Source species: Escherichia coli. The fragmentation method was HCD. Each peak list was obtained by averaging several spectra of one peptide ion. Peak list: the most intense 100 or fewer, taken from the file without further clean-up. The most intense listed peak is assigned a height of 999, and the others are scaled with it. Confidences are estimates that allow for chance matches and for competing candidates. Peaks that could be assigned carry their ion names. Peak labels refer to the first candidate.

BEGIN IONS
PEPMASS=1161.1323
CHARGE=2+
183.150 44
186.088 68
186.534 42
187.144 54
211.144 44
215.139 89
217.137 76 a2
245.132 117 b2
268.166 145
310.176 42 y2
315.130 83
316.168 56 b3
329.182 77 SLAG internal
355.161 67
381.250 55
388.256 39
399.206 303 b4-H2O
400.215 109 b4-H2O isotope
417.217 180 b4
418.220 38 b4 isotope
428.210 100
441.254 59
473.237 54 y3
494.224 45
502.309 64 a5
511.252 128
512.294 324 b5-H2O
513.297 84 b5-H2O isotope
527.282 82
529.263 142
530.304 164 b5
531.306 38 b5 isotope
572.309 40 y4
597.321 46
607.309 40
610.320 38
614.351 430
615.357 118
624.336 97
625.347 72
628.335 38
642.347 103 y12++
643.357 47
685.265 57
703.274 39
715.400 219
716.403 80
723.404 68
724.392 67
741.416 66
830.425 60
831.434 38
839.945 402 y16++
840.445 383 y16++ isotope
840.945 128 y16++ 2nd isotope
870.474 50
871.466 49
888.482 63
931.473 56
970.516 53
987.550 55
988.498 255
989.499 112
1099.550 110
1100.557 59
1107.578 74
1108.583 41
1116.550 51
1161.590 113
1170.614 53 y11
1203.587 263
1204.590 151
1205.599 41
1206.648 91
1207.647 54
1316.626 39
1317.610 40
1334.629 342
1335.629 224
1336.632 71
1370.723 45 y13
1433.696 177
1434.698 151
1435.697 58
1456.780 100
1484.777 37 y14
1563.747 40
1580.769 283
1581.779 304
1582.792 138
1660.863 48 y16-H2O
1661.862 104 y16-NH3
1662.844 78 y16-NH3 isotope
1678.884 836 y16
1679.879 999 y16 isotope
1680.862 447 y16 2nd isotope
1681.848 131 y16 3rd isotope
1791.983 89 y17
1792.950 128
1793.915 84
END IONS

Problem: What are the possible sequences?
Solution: MIATIIPPNSLAGNSLGVVYYK, 99%

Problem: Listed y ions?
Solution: y2, y3, y4, y11, y12, y13, y14, y16 and y17.

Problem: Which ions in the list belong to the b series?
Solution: b2, b3, b4 and b5.

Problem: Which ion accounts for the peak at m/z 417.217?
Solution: The annotation at m/z 417.217 is b4, which stands for the first 4 residues (MIAT), charge 1+.